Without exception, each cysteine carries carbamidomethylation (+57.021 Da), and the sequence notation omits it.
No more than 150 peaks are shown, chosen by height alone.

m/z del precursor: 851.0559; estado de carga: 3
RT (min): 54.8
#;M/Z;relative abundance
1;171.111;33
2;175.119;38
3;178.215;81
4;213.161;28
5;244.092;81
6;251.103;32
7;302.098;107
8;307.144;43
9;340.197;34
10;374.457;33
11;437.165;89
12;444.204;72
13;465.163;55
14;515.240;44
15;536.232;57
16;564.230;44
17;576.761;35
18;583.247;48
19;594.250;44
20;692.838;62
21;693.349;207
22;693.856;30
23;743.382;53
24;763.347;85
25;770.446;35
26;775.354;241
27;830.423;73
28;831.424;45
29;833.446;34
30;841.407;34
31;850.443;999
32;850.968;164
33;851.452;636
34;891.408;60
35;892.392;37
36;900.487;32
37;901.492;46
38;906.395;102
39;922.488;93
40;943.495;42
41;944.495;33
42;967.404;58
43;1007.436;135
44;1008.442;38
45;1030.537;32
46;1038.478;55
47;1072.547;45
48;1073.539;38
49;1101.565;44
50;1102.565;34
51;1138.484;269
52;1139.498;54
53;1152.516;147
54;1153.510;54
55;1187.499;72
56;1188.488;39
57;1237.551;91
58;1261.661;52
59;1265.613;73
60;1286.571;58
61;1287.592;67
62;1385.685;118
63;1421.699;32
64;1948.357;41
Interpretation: HTEQSPTDAYGVINFQGGSHSYR, 90%
Formula: C110H159N33O38; Mass error: -2.5 ppm; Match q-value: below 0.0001; Protein: Transient receptor potential cation channel subfamily M member 7 (TRPM7, Q96QT4); Protein positions: 83-105; Neutral mass: 2550.146 Da
Peak assignments: 1152.516 -> y10, 763.347 -> y7, 1265.613 -> y11, 1187.499 -> b11, 891.408 -> y8, 1286.571 -> b12, 967.404 -> b9, 1038.478 -> y9, 1153.510 -> y10 iso1, 583.247 -> b5, 594.250 -> b11²⁺, 175.119 -> y1, 576.761 -> y10²⁺, 1421.699 -> y13
Likely also present: GEDYVMTMPYAHCK (2+, m/z 851.36): 302.098 -> b3, 307.144 -> y2, 444.204 -> y3, 465.163 -> b4, 515.240 -> y4, 564.230 -> b5, 775.354 -> y6, 906.395 -> y7, 1007.436 -> y8, 1138.484 -> y9, 1237.551 -> y10

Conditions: In terms of species, the sample is from Homo sapiens. Sample details: material: retinal pigment epithelium, organelle-enriched fraction; clinical group: early AMD (Minnesota Grading System stage 2). Protease: trypsin. These spectra were measured on Orbitrap Fusion Lumos.